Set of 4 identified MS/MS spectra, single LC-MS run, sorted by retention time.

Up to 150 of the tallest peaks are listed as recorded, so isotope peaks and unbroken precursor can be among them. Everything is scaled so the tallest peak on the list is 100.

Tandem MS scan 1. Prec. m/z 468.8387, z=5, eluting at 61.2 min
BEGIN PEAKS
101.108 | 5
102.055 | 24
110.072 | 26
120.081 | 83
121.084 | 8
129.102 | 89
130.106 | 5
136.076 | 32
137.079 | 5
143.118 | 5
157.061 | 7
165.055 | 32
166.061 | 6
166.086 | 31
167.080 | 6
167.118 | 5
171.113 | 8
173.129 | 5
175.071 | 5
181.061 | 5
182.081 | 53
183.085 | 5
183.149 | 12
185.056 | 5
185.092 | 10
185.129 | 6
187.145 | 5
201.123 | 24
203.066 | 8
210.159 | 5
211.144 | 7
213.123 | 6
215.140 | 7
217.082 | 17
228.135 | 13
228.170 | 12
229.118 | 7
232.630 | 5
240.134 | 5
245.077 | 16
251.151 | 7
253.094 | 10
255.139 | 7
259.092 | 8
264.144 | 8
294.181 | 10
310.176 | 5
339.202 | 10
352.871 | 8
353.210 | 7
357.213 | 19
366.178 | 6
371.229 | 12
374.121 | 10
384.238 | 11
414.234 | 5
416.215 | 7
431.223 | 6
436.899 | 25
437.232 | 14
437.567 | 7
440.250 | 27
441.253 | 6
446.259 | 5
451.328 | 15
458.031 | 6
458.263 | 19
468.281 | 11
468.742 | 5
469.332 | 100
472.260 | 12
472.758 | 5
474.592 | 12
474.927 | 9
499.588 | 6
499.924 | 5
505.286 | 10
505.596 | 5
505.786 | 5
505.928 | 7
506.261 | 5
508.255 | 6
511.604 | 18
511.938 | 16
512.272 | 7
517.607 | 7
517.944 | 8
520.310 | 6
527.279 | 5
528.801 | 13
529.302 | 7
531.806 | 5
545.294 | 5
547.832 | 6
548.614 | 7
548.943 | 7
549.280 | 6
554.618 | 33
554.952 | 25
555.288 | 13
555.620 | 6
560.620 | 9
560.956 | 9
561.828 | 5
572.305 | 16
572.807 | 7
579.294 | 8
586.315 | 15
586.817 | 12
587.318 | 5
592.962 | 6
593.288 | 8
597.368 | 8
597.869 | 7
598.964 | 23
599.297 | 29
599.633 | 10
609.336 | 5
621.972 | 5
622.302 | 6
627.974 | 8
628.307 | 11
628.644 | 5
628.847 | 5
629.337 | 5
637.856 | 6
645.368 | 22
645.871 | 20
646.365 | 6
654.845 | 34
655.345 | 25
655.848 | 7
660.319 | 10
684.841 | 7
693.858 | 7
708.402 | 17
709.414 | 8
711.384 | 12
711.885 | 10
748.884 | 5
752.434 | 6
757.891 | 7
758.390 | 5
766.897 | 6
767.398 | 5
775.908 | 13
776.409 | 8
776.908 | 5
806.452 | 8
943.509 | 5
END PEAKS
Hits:
1. KVETSDEEIHDLHQRIDKF at M+1, near certain, 99%
Formula: C101H159N29O35
Theoretical neutral mass: 2338.1553 Da
Bond coverage: 14 of 18
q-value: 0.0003
From protein: Epoxide hydrolase 1 (EPHX1, P07099)
Position in protein: 52-70
Annotation:
101.108,a1
102.055,Imm-E
110.072,Imm-H
120.081,Imm-F
121.084,Imm-F isotope
166.086,y1
210.159,b2-H2O
211.144,b2-NH3
228.170,b2
264.144,b5-H2O++
294.181,y2
339.202,b3-H2O
352.871,y8+++
357.213,b3
366.178,internal-IHD
374.121,internal-DEE
436.899,y10+++
437.232,y10+++ isotope
437.567,y10+++ 2nd isotope
440.250,b4-H2O
441.253,b4-H2O isotope
458.263,b4
472.260,y7++
472.758,y7++ isotope
474.592,y11+++
474.927,y11+++ isotope
517.607,y12+++
517.944,y12+++ isotope
527.279,b5-H2O
528.801,y8++
529.302,y8++ isotope
545.294,b5
560.620,y13+++
560.956,y13+++ isotope
586.315,y9++
586.817,y9++ isotope
587.318,y9++ 2nd isotope
598.964,y14+++
599.297,y14+++ isotope
599.633,y14+++ 2nd isotope
627.974,y15+++
628.307,y15+++ isotope
628.644,y15+++ 2nd isotope
654.845,y10++
655.345,y10++ isotope
655.848,y10++ 2nd isotope
660.319,b6
711.384,y11++
711.885,y11++ isotope
766.897,y12-H2O++
767.398,y12-H2O++ isotope
775.908,y12++
776.409,y12++ isotope
776.908,y12++ 2nd isotope
806.452,y6
943.509,y7

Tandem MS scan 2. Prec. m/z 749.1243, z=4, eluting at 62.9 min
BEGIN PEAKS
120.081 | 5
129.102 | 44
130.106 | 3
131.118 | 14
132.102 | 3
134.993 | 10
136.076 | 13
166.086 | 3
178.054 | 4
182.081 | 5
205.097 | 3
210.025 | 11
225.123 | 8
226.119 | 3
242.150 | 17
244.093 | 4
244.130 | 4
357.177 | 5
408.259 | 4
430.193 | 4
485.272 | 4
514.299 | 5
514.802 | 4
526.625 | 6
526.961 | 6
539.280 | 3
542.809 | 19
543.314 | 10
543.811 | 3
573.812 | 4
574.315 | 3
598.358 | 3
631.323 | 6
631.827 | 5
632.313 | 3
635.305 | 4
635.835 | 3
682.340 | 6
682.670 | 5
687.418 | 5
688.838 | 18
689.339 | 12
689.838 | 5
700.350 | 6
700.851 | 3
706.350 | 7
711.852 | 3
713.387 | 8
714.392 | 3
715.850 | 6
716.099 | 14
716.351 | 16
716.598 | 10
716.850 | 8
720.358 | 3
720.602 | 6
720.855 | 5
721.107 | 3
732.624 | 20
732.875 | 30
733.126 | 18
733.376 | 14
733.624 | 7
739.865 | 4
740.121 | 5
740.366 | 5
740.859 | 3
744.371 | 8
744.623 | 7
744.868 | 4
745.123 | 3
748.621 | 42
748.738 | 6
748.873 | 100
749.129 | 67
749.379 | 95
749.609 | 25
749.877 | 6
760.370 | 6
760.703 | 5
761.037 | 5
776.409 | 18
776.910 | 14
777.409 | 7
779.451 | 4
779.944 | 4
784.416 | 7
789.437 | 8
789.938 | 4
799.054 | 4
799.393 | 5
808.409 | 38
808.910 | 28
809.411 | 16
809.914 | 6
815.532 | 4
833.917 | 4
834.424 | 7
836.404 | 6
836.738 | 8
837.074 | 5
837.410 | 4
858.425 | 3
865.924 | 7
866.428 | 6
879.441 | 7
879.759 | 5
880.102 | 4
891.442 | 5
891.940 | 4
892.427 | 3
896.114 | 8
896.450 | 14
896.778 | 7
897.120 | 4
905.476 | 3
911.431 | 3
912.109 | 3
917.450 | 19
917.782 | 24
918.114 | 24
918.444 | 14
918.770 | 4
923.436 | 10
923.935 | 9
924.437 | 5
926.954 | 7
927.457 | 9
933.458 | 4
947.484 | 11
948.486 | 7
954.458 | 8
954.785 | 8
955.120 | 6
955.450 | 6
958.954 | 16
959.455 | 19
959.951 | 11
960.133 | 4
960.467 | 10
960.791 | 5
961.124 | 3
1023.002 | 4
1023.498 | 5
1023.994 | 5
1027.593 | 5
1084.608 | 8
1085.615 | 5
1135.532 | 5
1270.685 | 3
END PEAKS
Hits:
1. IQDKLDAYKADDPTM[Oxidation]GEGPDKARSQLL at M+2, near certain, 99%
Formula: C127H207N35O46S
Theoretical neutral mass: 2990.4655 Da
Bond coverage: 18 of 26
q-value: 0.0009
From protein: Syntaxin-binding protein 1 (STXBP1, P61764)
Position in protein: 205-231
Annotation:
132.102,y1
136.076,Imm-Y
225.123,b2-NH3
242.150,b2
244.093,internal-QD
244.130,internal-DK
357.177,b3
408.259,y7++
430.193,internal-KADD
485.272,b4
514.299,y9++
514.802,y9++ isotope
539.280,y15+++
542.809,y10++
543.314,y10++ isotope
543.811,y10++ 2nd isotope
573.812,b10++
574.315,b10++ isotope
598.358,b5
631.323,b11++
631.827,b11++ isotope
635.835,y12++
682.340,y19+++
682.670,y19+++ isotope
687.418,y6
688.838,b12++
689.339,b12++ isotope
689.838,b12++ 2nd isotope
700.350,y13-H2O++
700.851,y13-H2O++ isotope
713.387,b6
714.392,b6 isotope
720.358,y26++++
720.602,y26++++ isotope
720.855,y26++++ 2nd isotope
721.107,y26++++ 3rd isotope
732.624,precursor-CH4SO++++
732.875,precursor-CH4SO++++ isotope
733.126,precursor-CH4SO++++ 2nd isotope
733.376,precursor-CH4SO++++ 3rd isotope
744.371,precursor-NH3++++
744.623,precursor-NH3++++ isotope
744.868,precursor-NH3++++ 2nd isotope
745.123,precursor-NH3++++ 3rd isotope
748.621,precursor++++
748.873,precursor++++ isotope
749.129,precursor++++ 2nd isotope
749.379,precursor++++ 3rd isotope
760.370,y21+++
760.703,y21+++ isotope
761.037,y21+++ 2nd isotope
776.409,y15-CH4SO++
776.910,y15-CH4SO++ isotope
777.409,y15-CH4SO++ 2nd isotope
784.416,b7
808.409,y15++
808.910,y15++ isotope
809.411,y15++ 2nd isotope
809.914,y15++ 3rd isotope
836.404,y23+++
836.738,y23+++ isotope
837.074,y23+++ 2nd isotope
837.410,y23+++ 3rd isotope
865.924,y16++
866.428,y16++ isotope
891.442,y17-CH4SO++
891.940,y17-CH4SO++ isotope
917.450,y25+++
917.782,y25+++ isotope
918.114,y25+++ 2nd isotope
918.444,y25+++ 3rd isotope
923.436,y17++
923.935,y17++ isotope
924.437,y17++ 2nd isotope
926.954,y18-CH4SO++
927.457,y18-CH4SO++ isotope
947.484,b8
948.486,b8 isotope
958.954,y18++
959.455,y18++ isotope
959.951,y18++ 2nd isotope
960.133,y26+++
960.467,y26+++ isotope
1023.002,y19++
1023.498,y19++ isotope
1023.994,y19++ 2nd isotope
1027.593,y9
1084.608,y10
1085.615,y10 isotope
1270.685,y12

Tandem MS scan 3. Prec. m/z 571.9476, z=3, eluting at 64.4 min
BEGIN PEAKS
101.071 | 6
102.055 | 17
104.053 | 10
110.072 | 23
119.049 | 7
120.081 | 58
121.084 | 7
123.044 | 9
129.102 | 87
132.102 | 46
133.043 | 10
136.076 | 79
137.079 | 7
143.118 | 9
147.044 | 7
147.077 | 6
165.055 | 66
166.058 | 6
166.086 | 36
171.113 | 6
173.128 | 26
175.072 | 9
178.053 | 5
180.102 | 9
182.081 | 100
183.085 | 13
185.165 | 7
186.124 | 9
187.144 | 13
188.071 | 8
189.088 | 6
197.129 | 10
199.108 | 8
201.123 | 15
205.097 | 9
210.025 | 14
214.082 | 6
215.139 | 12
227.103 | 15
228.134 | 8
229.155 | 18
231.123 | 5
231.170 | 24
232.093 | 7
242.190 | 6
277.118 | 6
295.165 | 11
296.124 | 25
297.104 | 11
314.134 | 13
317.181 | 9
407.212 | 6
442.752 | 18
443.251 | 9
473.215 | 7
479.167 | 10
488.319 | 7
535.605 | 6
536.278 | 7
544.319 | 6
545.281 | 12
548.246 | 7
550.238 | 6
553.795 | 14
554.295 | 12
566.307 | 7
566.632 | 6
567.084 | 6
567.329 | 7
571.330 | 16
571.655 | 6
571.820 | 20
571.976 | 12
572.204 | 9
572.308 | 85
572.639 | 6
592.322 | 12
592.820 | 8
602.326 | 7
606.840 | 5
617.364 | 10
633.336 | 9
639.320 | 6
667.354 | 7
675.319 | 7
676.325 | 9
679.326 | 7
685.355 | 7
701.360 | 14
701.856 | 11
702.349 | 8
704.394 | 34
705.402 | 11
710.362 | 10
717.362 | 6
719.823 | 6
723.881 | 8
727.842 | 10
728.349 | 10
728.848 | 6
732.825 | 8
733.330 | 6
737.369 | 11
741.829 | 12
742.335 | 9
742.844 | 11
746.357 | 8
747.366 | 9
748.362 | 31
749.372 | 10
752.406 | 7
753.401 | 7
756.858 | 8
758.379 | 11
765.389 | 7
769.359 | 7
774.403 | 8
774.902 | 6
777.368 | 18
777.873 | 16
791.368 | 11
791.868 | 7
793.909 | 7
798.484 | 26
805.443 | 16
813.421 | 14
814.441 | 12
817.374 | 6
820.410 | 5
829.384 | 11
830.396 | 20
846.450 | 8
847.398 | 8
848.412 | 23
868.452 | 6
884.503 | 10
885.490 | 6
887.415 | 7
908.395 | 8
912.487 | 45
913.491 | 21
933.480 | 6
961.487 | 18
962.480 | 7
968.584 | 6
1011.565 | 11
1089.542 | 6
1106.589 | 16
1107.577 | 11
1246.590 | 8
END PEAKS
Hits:
1. SIRFEDC[Carbamidomethyl]TSERTVL at M+1, near certain, 99%
Formula: C71H117N21O26S
Theoretical neutral mass: 1711.8199 Da
Bond coverage: 9 of 13
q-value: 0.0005
From protein: Pre-mRNA-splicing factor ATP-dependent RNA helicase DHX16 (DHX16, O60231)
Position in protein: 480-493
Annotation:
102.055,Imm-E
120.081,Imm-F
121.084,Imm-F isotope
132.102,y1
133.043,Imm-C(cam)
173.128,a2
201.123,b2
231.170,y2
488.319,y4
548.246,internal-RFED
617.364,y5
633.336,b5
704.394,y6
705.402,y6 isotope
732.825,b12-H2O++
733.330,b12-H2O++ isotope
741.829,b12++
742.335,b12++ isotope
748.362,b6
749.372,b6 isotope
756.858,y12++
791.368,b13++
791.868,b13++ isotope
805.443,y7
908.395,b7

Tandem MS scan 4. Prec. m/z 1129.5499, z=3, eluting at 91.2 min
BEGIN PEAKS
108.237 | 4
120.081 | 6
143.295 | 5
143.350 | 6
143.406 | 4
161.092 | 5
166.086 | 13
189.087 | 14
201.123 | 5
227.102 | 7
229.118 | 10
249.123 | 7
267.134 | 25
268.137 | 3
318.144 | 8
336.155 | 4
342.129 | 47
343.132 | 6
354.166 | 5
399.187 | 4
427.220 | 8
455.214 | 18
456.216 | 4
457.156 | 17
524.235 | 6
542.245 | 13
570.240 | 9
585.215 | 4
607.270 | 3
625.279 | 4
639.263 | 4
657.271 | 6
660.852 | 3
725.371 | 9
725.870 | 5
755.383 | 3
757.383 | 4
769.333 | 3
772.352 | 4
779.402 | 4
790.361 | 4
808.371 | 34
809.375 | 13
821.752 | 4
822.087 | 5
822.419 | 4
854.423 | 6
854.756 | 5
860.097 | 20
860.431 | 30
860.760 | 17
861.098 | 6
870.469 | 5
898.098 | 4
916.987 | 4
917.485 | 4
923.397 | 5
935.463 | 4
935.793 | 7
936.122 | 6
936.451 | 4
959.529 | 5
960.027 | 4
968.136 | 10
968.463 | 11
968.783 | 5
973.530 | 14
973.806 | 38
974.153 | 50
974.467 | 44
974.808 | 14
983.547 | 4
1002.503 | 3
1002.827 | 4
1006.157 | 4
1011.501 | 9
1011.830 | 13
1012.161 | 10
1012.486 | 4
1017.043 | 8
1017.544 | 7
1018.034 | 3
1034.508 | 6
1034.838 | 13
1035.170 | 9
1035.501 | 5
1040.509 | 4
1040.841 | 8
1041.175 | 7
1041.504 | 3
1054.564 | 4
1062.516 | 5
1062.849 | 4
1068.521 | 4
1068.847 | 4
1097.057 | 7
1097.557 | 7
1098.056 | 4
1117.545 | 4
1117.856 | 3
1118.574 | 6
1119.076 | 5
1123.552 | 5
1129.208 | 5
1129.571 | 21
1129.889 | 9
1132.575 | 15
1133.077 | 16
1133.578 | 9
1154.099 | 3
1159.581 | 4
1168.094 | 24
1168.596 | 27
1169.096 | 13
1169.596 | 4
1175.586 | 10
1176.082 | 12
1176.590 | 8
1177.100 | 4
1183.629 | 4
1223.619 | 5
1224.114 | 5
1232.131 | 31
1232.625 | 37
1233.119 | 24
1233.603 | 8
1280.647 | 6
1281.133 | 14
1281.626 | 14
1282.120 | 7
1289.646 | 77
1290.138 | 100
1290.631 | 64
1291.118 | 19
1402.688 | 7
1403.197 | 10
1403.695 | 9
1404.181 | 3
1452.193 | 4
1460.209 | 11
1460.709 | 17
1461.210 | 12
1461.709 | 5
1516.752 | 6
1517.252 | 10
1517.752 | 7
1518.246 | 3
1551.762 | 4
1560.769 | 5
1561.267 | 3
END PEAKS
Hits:
1. IDATNKNIIAEHEIRNISC[Carbamidomethyl]AAQDPEDLSTF at M+1, near certain, 99%
Formula: C143H229N41O52S
Theoretical neutral mass: 3384.6256 Da
Bond coverage: 20 of 29
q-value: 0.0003
From protein: Ankyrin repeat and sterile alpha motif domain-containing protein 1B (ANKS1B, Q7Z6G8)
Position in protein: 1117-1146
Annotation:
120.081,Imm-F
161.092,internal-ST-CO
166.086,y1
189.087,internal-ST
201.123,a2
227.102,internal-PE
229.118,b2
249.123,y2-H2O
267.134,y2
268.137,y2 isotope
336.155,y3-H2O
342.129,internal-DPE
343.132,internal-DPE isotope
354.166,y3
427.220,b8-NH3++
455.214,internal-PEDL
456.216,internal-PEDL isotope
457.156,internal-DPED
542.245,internal-PEDLS
660.852,b12++
725.371,b13++
725.870,b13++ isotope
757.383,b7
790.361,y7-H2O
808.371,y7
809.375,y7 isotope
870.469,b8
916.987,b16++
917.485,b16++ isotope
923.397,y8
973.530,b17++
983.547,b9
1017.043,b18++
1017.544,b18++ isotope
1097.057,b19++
1097.557,b19++ isotope
1098.056,b19++ 2nd isotope
1123.552,precursor-NH3+++
1129.208,precursor+++
1132.575,b20++
1133.077,b20++ isotope
1133.578,b20++ 2nd isotope
1159.581,b21-NH3++
1168.094,b21++
1168.596,b21++ isotope
1169.096,b21++ 2nd isotope
1169.596,b21++ 3rd isotope
1183.629,b11
1223.619,b22-NH3++
1224.114,b22-NH3++ isotope
1232.131,b22++
1232.625,b22++ isotope
1233.119,b22++ 2nd isotope
1280.647,b23-H2O++
1281.133,b23-NH3++
1281.626,b23-NH3++ isotope
1282.120,b23-NH3++ 2nd isotope
1289.646,b23++
1290.138,b23++ isotope
1290.631,b23++ 2nd isotope
1402.688,b25++
1403.197,b25++ isotope
1403.695,b25++ 2nd isotope
1460.209,b26++
1460.709,b26++ isotope
1461.210,b26++ 2nd isotope
1461.709,b26++ 3rd isotope
1516.752,b27++
1517.252,b27++ isotope
1517.752,b27++ 2nd isotope
1518.246,b27++ 3rd isotope
1551.762,b28-NH3++

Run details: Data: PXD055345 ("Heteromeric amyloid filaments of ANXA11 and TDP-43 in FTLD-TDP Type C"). Taxonomy: Homo sapiens. Sample conditions: material: prefrontal cortex, sarkosyl-insoluble filament extract; clinical group: FTLD-TDP type C; extract: sarkosyl-insoluble, chymotrypsin digest; fraction: 3. Digestion protease: chymotrypsin. Mass spectrometer: Q Exactive Plus. Fragmentation method: HCD.